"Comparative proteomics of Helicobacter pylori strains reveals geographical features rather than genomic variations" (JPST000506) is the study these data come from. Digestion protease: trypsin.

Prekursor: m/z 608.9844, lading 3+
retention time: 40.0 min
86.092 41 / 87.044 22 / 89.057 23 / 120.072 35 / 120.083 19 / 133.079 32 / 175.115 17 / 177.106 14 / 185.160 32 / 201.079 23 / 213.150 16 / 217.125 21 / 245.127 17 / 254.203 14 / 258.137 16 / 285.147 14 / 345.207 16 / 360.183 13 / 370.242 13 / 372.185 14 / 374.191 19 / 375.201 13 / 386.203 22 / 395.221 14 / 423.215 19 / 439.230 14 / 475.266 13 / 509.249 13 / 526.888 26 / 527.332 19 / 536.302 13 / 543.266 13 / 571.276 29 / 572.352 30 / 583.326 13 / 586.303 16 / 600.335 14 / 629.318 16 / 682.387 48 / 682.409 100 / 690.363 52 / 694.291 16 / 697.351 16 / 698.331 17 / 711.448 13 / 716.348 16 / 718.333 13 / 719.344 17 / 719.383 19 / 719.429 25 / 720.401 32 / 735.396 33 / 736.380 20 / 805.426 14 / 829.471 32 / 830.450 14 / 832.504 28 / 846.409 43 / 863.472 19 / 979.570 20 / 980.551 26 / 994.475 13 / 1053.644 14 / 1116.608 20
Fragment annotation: 572.35 = y5, 832.50 = y7 +LF, 979.57 = y8 +F, 720.40 = y12++, 386.20 = b3 +[+57.0215]-INT, 846.41 = b7, 439.23 = b4-H2O, 120.08 = F immonium
Peptide: [+57.0215]-INTANFQFLFNLGLR
Conf.: 0.40
Also possible: n/a